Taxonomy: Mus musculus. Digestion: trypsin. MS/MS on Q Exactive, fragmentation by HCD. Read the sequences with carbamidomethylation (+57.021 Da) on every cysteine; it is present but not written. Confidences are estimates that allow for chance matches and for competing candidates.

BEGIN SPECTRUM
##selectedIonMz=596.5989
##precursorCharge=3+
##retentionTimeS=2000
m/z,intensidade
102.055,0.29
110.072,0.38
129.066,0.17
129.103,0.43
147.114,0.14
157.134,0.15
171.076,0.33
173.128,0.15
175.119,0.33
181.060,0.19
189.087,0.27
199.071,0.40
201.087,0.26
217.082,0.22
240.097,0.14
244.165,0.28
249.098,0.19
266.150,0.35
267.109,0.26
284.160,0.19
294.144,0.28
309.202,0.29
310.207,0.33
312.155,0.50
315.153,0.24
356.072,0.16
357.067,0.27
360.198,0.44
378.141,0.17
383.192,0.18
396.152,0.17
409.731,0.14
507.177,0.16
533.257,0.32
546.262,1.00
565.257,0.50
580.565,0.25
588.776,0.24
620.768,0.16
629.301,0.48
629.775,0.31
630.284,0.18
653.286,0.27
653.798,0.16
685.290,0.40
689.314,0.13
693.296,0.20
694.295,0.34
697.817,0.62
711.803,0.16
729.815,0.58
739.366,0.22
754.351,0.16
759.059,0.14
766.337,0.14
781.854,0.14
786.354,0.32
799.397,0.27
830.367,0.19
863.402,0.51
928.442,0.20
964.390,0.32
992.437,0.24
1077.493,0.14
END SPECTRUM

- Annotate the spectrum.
  102.06 a1
110.07 H immonium
175.12 y1
189.09 a2
199.07 b2-18
201.09 internal AE
217.08 b2
249.10 internal EH-18
267.11 internal EH
312.16 b3-18
360.20 y3
378.14 internal EEH-18
383.19 b4-18
396.15 internal EEH
533.26 y10-64^2
546.26 y5
565.26 y10^2
620.77 y11-18^2
629.30 y6-64
629.78 y11^2
685.29 y12-18^2
693.30 y6
694.30 y12^2
697.82 y13-64^2
729.82 y13^2
786.35 y14^2
799.40 y8-64
863.40 y8
928.44 y9-64
964.39 b9-18
992.44 y9
1077.49 b10-18

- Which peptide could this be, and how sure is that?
  1) ESLAEEHEGLM[+15.9949]GEGQR (0.99)

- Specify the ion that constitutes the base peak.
  m/z 546.262, ion y5, the last 5 residues (GEGQR), charge 1+.